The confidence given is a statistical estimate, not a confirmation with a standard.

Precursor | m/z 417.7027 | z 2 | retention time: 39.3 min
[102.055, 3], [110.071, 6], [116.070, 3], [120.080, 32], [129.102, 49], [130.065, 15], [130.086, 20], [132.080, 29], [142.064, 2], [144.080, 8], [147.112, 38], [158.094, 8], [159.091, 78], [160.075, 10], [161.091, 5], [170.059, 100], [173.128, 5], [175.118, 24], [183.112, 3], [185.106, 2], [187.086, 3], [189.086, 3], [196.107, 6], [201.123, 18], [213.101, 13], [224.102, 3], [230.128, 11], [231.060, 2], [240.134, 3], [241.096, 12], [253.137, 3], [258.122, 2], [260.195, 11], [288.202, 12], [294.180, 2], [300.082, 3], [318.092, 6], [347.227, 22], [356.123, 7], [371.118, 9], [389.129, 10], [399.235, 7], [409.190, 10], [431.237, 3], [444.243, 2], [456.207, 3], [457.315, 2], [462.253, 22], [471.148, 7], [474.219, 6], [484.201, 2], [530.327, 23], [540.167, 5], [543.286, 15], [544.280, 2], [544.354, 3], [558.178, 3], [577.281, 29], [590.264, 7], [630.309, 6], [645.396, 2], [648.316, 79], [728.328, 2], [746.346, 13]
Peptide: WADDSLK (prob. 99%)
Elemental formula: C37H55N9O13; Mass error: -1.3 ppm; Stretches of unproven order: none
Fragment matches:
[102.055, 3] "?", [110.071, 6] "?", [116.070, 3] "?", [120.080, 32] "?", [129.102, 49] "y1-H2O", [130.065, 15] "?", [130.086, 20] "y1-NH3", [132.080, 29] "?", [142.064, 2] "?", [144.080, 8] "?", [147.112, 38] "y1", [158.094, 8] "?", [159.091, 78] "imm. W", [160.075, 10] "?", [161.091, 5] "?", [170.059, 100] "?", [173.128, 5] "?", [175.118, 24] "?", [183.112, 3] "?", [185.106, 2] "?", [187.086, 3] "?", [189.086, 3] "?", [196.107, 6] "?", [201.123, 18] "?", [213.101, 13] "?", [224.102, 3] "?", [230.128, 11] "a2", [231.060, 2] "?", [240.134, 3] "?", [241.096, 12] "?", [253.137, 3] "?", [258.122, 2] "b2", [260.195, 11] "y2", [288.202, 12] "?", [294.180, 2] "?", [300.082, 3] "internal DDS-H2O", [318.092, 6] "internal DDS", [347.227, 22] "y3", [356.123, 7] "?", [371.118, 9] "?", [389.129, 10] "internal ADDS", [399.235, 7] "?", [409.190, 10] "precursor-NH3++", [431.237, 3] "?", [444.243, 2] "y4-H2O", [456.207, 3] "?", [457.315, 2] "?", [462.253, 22] "y4", [471.148, 7] "?", [474.219, 6] "?", [484.201, 2] "?", [530.327, 23] "?", [540.167, 5] "?", [543.286, 15] "?", [544.280, 2] "?", [544.354, 3] "?", [558.178, 3] "?", [577.281, 29] "y5", [590.264, 7] "?", [630.309, 6] "y6-H2O", [645.396, 2] "?", [648.316, 79] "y6", [728.328, 2] "?", [746.346, 13] "?"

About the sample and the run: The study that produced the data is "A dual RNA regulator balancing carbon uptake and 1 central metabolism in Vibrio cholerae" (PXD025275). Species sampled: Vibrio cholerae O1 biovar El Tor str. N16961. Co-immunoprecipitation proteomics to identify proteins binding the small protein VcdP in Vibrio cholerae. Wild-type cells carrying an empty vector control or a SPA-tagged VcdP over-expression plasmid were pulled down with anti-FLAG antibody, in three replicates each. Proteolysis: trypsin. Run on Q Exactive Plus, fragmented with HCD.